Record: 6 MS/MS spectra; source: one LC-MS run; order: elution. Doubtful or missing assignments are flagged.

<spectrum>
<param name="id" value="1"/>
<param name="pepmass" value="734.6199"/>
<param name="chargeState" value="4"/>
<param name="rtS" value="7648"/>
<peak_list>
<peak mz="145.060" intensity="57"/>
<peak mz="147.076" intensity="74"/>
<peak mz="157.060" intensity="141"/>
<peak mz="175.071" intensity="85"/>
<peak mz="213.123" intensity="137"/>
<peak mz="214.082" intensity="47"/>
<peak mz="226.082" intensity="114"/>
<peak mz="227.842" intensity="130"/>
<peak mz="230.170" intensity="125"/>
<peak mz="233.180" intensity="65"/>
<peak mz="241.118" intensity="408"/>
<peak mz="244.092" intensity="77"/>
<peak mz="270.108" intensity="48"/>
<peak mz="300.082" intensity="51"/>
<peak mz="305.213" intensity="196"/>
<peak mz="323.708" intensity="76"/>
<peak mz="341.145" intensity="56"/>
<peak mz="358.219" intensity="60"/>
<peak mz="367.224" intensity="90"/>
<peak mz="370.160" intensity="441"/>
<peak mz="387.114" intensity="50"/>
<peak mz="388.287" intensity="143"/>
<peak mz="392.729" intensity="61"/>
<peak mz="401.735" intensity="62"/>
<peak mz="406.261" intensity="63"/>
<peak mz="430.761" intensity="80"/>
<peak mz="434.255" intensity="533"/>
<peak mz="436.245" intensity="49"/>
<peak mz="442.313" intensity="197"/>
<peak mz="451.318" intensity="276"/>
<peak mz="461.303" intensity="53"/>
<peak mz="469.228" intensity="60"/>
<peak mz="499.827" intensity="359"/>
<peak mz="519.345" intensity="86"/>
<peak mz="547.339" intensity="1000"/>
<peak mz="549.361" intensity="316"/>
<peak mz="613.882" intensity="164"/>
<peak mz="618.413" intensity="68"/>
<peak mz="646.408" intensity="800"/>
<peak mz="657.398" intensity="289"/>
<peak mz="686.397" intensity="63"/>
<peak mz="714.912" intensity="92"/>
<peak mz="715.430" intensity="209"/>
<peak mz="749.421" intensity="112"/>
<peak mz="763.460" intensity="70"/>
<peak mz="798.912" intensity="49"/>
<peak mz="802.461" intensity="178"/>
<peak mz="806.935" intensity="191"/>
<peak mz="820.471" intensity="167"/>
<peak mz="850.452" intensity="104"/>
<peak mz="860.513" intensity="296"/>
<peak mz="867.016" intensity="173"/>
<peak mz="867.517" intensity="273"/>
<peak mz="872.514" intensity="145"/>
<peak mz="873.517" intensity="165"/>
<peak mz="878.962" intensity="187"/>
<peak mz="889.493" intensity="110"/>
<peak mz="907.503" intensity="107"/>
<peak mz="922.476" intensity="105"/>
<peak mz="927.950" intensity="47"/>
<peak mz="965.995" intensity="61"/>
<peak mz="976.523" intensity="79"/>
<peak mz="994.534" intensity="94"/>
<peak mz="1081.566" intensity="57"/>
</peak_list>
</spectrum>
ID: (tmtpro)-ELVSSSSSGSDS(ph)DSEVDK(tmtpro)K(tmtpro) (strong, 95%)
Modified residues: a TMTpro tag on the N-terminus, phosphorylation on S12, a TMTpro tag on K18 and a TMTpro tag on K19
Peaks accounted for:
  451.32 y1
  442.31 y2++
  499.83 y3++
  549.36 y4++
  613.88 y5++
  657.40 y6++
  714.91 y7++
  927.95 y11++
  434.26 b1
  547.34 b2
  646.41 b3
  820.47 b5
  907.50 b6
  994.53 b7
  1081.57 b8
  749.42 y8-H3PO4++
  806.94 y9-H3PO4++
  850.45 y10-H3PO4++
  878.96 y11-H3PO4++
  922.48 y12-H3PO4++
  966.00 y13-H3PO4++
  715.43 b4-H2O
  802.46 b5-H2O
  889.49 b6-H2O
  976.52 b7-H2O
  406.26 a1
  519.35 a2
  618.41 a3
  145.06 SG internal
  147.08 SS-CO internal
  157.06 SS-H2O internal
  175.07 SS internal
  305.21 intact tag

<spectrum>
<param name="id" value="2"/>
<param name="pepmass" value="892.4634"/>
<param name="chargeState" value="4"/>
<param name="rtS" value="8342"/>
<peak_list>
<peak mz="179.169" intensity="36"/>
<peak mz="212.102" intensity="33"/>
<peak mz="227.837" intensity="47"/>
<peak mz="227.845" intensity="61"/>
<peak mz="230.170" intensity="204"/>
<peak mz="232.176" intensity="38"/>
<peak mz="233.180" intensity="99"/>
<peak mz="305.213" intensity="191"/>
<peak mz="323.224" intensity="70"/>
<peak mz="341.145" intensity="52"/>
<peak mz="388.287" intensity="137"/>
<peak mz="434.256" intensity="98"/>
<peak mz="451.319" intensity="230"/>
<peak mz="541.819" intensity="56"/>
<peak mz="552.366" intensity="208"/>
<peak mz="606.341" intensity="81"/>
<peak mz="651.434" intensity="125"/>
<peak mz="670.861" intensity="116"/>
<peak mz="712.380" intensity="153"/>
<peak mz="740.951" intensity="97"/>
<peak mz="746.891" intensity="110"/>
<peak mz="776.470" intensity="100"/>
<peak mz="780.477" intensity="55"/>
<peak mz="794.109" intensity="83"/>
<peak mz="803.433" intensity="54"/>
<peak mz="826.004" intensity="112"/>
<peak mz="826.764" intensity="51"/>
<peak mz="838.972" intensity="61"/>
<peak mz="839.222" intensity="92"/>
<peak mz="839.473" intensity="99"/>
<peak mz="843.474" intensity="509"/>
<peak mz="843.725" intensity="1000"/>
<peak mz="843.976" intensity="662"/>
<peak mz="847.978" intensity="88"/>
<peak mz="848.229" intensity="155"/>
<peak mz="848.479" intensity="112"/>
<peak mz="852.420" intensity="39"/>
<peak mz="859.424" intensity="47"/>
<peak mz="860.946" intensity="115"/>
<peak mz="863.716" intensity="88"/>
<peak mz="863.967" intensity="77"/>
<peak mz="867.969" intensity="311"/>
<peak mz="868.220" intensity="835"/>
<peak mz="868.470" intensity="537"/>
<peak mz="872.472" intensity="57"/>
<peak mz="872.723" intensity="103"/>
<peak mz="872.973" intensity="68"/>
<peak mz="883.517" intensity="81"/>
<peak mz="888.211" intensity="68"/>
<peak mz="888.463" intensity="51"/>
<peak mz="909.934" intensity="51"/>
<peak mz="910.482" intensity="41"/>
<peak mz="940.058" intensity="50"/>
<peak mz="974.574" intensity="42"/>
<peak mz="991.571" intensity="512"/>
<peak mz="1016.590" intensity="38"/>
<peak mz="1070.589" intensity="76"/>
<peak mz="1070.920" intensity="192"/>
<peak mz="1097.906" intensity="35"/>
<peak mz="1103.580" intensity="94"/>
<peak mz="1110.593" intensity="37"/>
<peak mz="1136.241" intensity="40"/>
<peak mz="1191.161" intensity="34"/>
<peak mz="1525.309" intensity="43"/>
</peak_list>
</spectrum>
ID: (tmtpro)-ESK(tmtpro)EEET(ph)S(ph)IDVAGK(tmtpro)PNEVTK(tmtpro) (very strong, 99%)
Modified residues: a TMTpro tag on the N-terminus, a TMTpro tag on K3, phosphorylation on T7, phosphorylation on S8, a TMTpro tag on K14 and a TMTpro tag on K20
Peaks accounted for:
  451.32 y1
  552.37 y2
  651.43 y3
  780.48 y4
  991.57 y6
  740.95 y8++
  776.47 y9++
  826.00 y10++
  883.52 y11++
  940.06 y12++
  434.26 b1
  541.82 b4++
  606.34 b5++
  670.86 b6++
  859.42 b14+++
  974.57 y13-H3PO4++
  712.38 b7-H3PO4++
  852.42 b9-H3PO4++
  909.93 b10-H3PO4++
  867.97 parent-H3PO4++++
  888.21 parent-NH3++++
  341.15 PNE internal
  305.21 intact tag
  868.22 parent-H3PO4++++ iso1
  868.47 parent-H3PO4++++ iso2
  888.46 parent-NH3++++ iso1

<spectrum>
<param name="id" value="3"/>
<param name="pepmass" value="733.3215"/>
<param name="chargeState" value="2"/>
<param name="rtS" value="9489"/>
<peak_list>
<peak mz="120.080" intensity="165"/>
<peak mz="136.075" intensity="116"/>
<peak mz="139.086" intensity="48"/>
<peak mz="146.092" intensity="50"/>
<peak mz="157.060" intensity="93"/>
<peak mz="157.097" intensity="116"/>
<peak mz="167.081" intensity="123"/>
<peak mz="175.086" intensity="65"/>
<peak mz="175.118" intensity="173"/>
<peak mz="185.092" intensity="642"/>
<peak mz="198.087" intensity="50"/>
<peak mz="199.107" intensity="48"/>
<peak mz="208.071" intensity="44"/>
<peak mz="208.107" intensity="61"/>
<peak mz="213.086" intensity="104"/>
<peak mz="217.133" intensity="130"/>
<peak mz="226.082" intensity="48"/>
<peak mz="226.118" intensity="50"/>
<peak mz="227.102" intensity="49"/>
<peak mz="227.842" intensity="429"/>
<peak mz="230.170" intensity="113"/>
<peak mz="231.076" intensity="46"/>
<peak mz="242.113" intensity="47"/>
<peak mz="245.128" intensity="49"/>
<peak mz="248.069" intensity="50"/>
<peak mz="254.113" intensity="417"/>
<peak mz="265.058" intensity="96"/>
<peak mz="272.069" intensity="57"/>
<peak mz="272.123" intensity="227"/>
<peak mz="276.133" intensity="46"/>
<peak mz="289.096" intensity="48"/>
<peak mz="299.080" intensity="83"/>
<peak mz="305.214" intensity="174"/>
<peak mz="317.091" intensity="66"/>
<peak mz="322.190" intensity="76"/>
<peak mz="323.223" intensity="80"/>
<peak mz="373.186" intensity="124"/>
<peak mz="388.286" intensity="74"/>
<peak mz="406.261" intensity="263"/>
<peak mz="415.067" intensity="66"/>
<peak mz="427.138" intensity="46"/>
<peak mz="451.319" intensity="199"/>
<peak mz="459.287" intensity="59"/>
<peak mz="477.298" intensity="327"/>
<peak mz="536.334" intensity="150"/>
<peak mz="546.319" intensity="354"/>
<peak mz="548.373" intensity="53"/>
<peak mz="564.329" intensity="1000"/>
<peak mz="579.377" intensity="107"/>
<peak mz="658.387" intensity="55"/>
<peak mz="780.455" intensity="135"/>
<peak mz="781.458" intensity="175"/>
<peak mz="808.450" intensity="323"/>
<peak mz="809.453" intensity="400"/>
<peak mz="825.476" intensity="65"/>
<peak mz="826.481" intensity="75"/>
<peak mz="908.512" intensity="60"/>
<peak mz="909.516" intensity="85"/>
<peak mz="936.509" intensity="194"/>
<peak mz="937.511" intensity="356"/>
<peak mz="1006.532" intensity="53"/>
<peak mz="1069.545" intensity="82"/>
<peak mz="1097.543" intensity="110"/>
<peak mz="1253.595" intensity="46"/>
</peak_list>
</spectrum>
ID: (tmtpro)-TASPFQC(cam)SS(ph)P (strong, 95%) / (tmtpro)-TASPFQC(cam)S(ph)SP (very weak, 5%)
Modified residues: a TMTpro tag on the N-terminus, carbamidomethylation on C7 and phosphorylation on S9
Peaks accounted for under the best match:
  406.26 b1
  477.30 b2
  564.33 b3
  808.45 b5
  936.51 b6
  185.09 y2-H3PO4
  265.06 y2-H2O
  272.12 y3-H3PO4
  459.29 b2-H2O
  546.32 b3-H2O
  536.33 a3
  780.46 a5
  908.51 a6
  217.13 PF-CO internal
  245.13 PF internal
  248.07 C(cam)S internal
  276.13 FQ internal
  289.10 QC(cam) internal
  373.19 PFQ internal
  415.07 C(cam)SS(ph) internal
  120.08 immonium F
  305.21 intact tag

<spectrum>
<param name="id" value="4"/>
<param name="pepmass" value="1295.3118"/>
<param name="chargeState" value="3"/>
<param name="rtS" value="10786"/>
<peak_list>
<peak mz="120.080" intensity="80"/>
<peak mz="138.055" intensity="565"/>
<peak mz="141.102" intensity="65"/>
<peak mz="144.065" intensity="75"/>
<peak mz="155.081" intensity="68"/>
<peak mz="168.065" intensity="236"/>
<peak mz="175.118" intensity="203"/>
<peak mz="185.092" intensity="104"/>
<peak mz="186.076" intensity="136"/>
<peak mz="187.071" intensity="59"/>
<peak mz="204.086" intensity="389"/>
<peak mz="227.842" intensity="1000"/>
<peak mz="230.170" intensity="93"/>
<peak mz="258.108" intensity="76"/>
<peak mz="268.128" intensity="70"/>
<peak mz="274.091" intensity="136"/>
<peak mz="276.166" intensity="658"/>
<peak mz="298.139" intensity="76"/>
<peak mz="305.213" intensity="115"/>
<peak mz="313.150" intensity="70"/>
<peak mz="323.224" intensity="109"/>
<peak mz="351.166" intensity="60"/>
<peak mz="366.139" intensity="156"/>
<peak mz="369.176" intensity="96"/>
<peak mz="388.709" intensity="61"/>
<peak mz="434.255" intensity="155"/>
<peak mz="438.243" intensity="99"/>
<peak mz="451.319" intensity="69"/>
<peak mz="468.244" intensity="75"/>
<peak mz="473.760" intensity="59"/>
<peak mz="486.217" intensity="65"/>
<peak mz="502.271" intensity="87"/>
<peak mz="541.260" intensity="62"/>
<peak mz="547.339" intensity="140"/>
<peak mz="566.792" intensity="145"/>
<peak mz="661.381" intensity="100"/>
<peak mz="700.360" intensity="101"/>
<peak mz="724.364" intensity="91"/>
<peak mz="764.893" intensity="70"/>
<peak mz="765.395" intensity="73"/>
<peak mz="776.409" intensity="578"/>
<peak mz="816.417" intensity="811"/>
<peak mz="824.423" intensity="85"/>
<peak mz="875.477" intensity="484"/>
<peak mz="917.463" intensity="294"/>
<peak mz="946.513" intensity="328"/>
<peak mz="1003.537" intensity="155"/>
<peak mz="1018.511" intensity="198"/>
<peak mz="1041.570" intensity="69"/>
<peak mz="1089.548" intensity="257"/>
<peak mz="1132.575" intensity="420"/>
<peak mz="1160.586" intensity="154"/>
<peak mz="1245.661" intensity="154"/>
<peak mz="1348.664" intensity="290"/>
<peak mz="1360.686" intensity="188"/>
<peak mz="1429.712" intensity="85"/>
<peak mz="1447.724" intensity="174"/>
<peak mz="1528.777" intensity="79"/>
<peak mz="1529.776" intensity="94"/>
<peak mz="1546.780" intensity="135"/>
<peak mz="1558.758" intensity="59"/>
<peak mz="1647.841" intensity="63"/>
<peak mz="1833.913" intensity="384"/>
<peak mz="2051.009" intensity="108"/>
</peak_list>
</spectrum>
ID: (tmtpro)-EINDVAGEIDSVTSSGTAPSTTVSTAATTPGSAIDTR (very strong, 99%)
Modified residues: a TMTpro tag on the N-terminus
Peaks accounted for:
  175.12 y1
  276.17 y2
  816.42 y8
  917.46 y9
  1018.51 y10
  1089.55 y11
  1160.59 y12
  1348.66 y14
  724.36 y15++
  1833.91 y19
  434.26 b1
  547.34 b2
  661.38 b3
  776.41 b4
  875.48 b5
  946.51 b6
  1003.54 b7
  1132.58 b8
  1245.66 b9
  1360.69 b10
  1447.72 b11
  1546.78 b12
  1647.84 b13
  2051.01 b18
  1429.71 b11-H2O
  1528.78 b12-H2O
  155.08 PG internal
  185.09 PS internal
  187.07 GE internal
  258.11 AGE internal
  313.15 PGSA internal
  541.26 PGSAID internal
  305.21 intact tag
  1529.78 b12-H2O iso1

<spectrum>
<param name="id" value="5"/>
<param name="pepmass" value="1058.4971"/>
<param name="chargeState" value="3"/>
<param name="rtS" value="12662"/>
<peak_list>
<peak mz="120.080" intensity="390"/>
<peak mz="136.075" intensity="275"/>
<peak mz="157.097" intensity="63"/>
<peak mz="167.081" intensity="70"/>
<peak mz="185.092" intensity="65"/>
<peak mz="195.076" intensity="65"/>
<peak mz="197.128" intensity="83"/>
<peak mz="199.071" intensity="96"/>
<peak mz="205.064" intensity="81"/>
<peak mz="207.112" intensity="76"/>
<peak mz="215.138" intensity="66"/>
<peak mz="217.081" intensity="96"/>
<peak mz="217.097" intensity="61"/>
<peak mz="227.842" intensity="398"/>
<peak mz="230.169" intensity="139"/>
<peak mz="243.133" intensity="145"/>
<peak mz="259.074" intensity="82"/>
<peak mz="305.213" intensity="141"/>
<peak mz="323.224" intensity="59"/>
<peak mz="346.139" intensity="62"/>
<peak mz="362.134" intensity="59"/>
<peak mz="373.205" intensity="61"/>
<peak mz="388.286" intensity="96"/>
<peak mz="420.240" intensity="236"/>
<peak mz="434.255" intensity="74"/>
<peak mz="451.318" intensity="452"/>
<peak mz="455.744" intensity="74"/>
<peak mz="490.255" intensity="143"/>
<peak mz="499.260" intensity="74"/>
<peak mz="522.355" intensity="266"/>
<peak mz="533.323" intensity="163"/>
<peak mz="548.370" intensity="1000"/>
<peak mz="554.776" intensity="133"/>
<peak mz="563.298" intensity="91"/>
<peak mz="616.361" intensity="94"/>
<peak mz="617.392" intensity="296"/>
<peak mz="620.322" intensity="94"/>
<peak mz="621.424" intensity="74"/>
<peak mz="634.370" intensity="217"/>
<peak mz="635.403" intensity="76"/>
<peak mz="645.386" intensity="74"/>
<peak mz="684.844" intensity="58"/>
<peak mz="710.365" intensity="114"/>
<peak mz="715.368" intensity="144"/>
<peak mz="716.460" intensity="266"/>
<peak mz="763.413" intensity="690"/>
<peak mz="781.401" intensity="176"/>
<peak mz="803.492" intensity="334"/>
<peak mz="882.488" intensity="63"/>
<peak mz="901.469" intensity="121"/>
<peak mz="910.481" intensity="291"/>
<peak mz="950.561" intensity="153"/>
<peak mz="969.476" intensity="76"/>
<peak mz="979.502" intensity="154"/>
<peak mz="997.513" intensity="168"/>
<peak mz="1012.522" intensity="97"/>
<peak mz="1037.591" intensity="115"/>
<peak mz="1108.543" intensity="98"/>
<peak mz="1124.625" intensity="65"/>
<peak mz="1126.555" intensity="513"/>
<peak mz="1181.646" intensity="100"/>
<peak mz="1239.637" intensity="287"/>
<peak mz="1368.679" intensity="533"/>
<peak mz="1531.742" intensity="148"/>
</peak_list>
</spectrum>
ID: (tmtpro)-DLTEFSELEYSEM(ox)GSSFSVS(ph)PK(tmtpro) (very strong, 99%)
Modified residues: a TMTpro tag on the N-terminus, oxidation on M13, phosphorylation on S20 and a TMTpro tag on K22
Peaks accounted for:
  451.32 y1
  548.37 y2
  715.37 y3
  901.47 y5
  420.24 b1
  533.32 b2
  634.37 b3
  763.41 b4
  910.48 b5
  997.51 b6
  1126.56 b7
  1239.64 b8
  1368.68 b9
  1531.74 b10
  617.39 y3-H3PO4
  716.46 y4-H3PO4
  803.49 y5-H3PO4
  950.56 y6-H3PO4
  1037.59 y7-H3PO4
  1124.63 y8-H3PO4
  1181.65 y9-H3PO4
  616.36 b3-H2O
  979.50 b6-H2O
  1108.54 b7-H2O
  882.49 a5
  197.13 LT-H2O internal
  199.07 SE-H2O internal
  205.06 M(ox)G internal
  215.14 LT internal
  217.08 SE internal
  243.13 EL internal
  120.08 immonium F
  136.08 immonium Y
  305.21 intact tag

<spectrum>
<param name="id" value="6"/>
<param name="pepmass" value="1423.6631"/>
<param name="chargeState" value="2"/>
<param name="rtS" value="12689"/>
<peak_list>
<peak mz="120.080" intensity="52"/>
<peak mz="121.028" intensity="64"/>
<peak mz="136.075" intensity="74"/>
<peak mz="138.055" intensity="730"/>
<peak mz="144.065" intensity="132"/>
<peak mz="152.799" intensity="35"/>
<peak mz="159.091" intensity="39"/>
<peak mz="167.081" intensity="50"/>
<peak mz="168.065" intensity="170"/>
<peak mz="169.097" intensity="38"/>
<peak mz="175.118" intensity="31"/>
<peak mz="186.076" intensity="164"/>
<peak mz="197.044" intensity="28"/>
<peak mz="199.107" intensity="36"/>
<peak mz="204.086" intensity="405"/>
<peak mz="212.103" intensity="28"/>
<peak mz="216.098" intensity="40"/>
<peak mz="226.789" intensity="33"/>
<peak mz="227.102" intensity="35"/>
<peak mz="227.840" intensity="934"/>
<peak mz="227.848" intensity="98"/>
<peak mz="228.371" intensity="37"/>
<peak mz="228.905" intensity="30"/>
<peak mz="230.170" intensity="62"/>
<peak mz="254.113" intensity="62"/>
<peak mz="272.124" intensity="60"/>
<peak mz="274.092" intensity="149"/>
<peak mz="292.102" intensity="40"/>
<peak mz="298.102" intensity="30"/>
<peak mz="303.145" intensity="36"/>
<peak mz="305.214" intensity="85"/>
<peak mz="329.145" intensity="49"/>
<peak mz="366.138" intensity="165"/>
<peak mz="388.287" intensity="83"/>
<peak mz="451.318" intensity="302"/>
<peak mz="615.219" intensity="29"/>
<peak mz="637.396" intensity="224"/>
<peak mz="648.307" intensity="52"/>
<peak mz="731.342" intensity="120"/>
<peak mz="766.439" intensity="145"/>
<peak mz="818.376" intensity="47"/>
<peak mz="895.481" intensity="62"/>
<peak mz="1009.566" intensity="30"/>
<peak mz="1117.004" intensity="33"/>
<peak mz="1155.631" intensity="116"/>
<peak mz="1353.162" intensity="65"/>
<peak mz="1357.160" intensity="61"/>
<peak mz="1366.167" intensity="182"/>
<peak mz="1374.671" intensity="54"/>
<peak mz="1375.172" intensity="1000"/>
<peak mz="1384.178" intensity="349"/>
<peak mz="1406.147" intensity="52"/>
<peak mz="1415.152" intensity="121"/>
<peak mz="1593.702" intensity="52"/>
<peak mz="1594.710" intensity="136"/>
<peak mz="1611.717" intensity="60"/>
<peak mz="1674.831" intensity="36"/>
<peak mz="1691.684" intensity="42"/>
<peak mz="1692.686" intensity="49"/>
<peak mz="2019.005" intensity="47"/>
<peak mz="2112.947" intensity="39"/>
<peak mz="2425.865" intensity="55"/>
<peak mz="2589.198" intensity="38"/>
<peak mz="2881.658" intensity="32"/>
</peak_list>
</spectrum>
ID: (ac)-ATGGYRT(ph)SSGLGGSTTDFLEEWK(tmtpro) (very weak, 35%) / (ac)-ATGGYRTS(ph)SGLGGSTTDFLEEWK(tmtpro) (very weak, 20%) / (ac)-ATGGYRTSS(ph)GLGGSTTDFLEEWK(tmtpro) (very weak, 10%) / (ac)-ATGGYRTSSGLGGS(ph)TTDFLEEWK(tmtpro) (very weak, 10%)
Peaks accounted for under the best match:
  451.32 y1
  637.40 y2
  766.44 y3
  895.48 y4
  1155.63 y6
  272.12 b3
  329.15 b4
  648.31 b6
  1691.68 b17
  254.11 b3-H2O
  731.34 b7-H3PO4
  818.38 b8-H3PO4
  1593.70 b17-H3PO4
  1374.67 parent-H3PO4++
  1415.15 parent-NH3++
  216.10 TGG internal
  120.08 immonium F
  136.08 immonium Y
  159.09 immonium W
  305.21 intact tag
  1692.69 b17 iso1

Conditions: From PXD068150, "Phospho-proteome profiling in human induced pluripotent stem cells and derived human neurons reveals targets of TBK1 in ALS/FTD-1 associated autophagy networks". The sample analysed here came from Homo sapiens. Sample details: method: TMTpro 18-plex, Orbitrap HCD MS2. The proteins had been digested by trypsin. How were the ions fragmented? By HCD.